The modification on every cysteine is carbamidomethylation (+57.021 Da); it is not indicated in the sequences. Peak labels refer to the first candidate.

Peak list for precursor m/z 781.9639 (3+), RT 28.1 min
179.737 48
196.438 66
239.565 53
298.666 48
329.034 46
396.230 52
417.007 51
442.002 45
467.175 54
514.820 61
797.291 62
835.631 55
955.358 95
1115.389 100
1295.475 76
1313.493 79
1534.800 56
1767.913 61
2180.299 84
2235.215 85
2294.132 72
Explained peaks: y3 = 467.175 | y6 = 797.291 | y8 = 955.358 | y9 = 1115.389 | y11-H2O = 1295.475 | y11 = 1313.493
Peptide call: YQYSCSGGQPTCSATNDCCK, strong
Chemical formula: C91H138N28O37S4 | Monoisotopic mass: 2342.8661 Da | Error: +1.6 ppm | Matched intensity: 35% | Taxon: Sparus aurata | Observed mass: 2342.870 Da | Stretches of unproven order: Y1-Q9, P10-T11, S13-A14, T15-D17, C18-K20

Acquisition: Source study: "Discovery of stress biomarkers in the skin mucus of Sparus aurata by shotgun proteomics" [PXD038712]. Sample origin: Sparus aurata. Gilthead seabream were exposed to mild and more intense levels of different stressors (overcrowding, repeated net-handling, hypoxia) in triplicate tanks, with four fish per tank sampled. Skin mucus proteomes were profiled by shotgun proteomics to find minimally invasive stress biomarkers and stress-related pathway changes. Digestion enzyme: trypsin. The mass spectrometer was Q Exactive.